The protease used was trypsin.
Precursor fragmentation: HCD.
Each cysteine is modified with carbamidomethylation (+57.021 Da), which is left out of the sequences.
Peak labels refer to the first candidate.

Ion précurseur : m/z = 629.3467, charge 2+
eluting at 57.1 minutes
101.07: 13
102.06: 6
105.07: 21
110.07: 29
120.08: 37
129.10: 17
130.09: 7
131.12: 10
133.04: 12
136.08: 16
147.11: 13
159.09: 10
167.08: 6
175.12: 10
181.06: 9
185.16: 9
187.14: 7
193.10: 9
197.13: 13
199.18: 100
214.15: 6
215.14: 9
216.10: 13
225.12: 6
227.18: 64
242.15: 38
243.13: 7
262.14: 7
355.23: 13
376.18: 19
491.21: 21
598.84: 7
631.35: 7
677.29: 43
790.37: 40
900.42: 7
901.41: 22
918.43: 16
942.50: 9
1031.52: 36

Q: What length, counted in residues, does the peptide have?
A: Peptide length = 10 residues.

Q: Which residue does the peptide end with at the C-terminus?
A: K = lysine.

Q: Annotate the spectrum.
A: 101.07 imm. Q, 129.10 y1-H2O, 130.09 y1-NH3, 147.11 y1, 159.09 imm. W, 199.18 a2, 214.15 internal IQ-CO, 227.18 b2, 242.15 internal IQ, 262.14 y2, 355.23 internal IIQ, 376.18 y3, 491.21 y4, 677.29 y5, 790.37 y6, 900.42 y7-H2O, 901.41 y7-NH3, 918.43 y7, 1031.52 y8

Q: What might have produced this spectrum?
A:
1) LIIQIWDNDK (99%)

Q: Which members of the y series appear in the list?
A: y1, y2, y3, y4, y5, y6, y7 and y8.

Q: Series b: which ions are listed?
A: b2.

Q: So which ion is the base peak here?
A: At m/z 199.18 the ion is a2, which denotes the first 2 residues (LI), charge 1+, minus CO.

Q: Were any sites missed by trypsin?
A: Missed cleavages: none.